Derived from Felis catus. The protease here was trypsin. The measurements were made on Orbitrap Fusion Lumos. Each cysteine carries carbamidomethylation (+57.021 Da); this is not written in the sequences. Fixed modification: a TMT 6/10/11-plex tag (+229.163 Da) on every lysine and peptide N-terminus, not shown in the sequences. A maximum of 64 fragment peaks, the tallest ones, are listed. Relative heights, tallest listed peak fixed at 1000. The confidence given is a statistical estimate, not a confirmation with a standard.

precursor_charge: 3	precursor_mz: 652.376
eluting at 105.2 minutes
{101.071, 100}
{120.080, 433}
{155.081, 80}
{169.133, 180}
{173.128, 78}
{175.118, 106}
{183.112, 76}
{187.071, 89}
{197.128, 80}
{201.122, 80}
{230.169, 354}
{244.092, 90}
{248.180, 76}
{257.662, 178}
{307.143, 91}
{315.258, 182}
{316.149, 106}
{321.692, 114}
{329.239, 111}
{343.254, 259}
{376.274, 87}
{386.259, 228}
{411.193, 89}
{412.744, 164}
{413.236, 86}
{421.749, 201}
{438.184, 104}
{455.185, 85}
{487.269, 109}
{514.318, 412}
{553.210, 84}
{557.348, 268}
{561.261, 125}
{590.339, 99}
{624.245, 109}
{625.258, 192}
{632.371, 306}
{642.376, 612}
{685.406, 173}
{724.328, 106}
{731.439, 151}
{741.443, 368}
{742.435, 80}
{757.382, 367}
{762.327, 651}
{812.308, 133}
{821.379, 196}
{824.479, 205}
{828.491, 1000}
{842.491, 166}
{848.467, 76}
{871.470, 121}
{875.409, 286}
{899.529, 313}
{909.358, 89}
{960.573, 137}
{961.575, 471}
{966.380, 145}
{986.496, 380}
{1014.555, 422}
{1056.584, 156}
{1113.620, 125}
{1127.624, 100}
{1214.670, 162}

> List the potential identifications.
GVQQVTVDAPVSSVALR - firm, 98%

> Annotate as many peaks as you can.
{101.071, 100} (Imm-Q)
{120.080, 433} (?)
{155.081, 80} (?)
{169.133, 180} (?)
{173.128, 78} (?)
{175.118, 106} (y1)
{183.112, 76} (?)
{187.071, 89} (?)
{197.128, 80} (?)
{201.122, 80} (?)
{230.169, 354} (tag ion)
{244.092, 90} (?)
{248.180, 76} (?)
{257.662, 178} (?)
{307.143, 91} (?)
{315.258, 182} (?)
{316.149, 106} (internal-TVD)
{321.692, 114} (?)
{329.239, 111} (?)
{343.254, 259} (?)
{376.274, 87} (?)
{386.259, 228} (b2)
{411.193, 89} (?)
{412.744, 164} (?)
{413.236, 86} (?)
{421.749, 201} (?)
{438.184, 104} (?)
{455.185, 85} (?)
{487.269, 109} (?)
{514.318, 412} (b3)
{553.210, 84} (?)
{557.348, 268} (?)
{561.261, 125} (?)
{590.339, 99} (?)
{624.245, 109} (?)
{625.258, 192} (?)
{632.371, 306} (y6)
{642.376, 612} (b4)
{685.406, 173} (?)
{724.328, 106} (?)
{731.439, 151} (y7)
{741.443, 368} (b5)
{742.435, 80} (?)
{757.382, 367} (?)
{762.327, 651} (?)
{812.308, 133} (?)
{821.379, 196} (?)
{824.479, 205} (b6-H2O)
{828.491, 1000} (y8)
{842.491, 166} (b6)
{848.467, 76} (?)
{871.470, 121} (?)
{875.409, 286} (?)
{899.529, 313} (y9)
{909.358, 89} (?)
{960.573, 137} (?)
{961.575, 471} (?)
{966.380, 145} (?)
{986.496, 380} (?)
{1014.555, 422} (y10)
{1056.584, 156} (b8)
{1113.620, 125} (y11)
{1127.624, 100} (b9)
{1214.670, 162} (y12)

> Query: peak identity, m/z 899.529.
That's y9 at m/z 899.529, in other words the last 9 residues (APVSSVALR), charge 1+.

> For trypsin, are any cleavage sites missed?
None.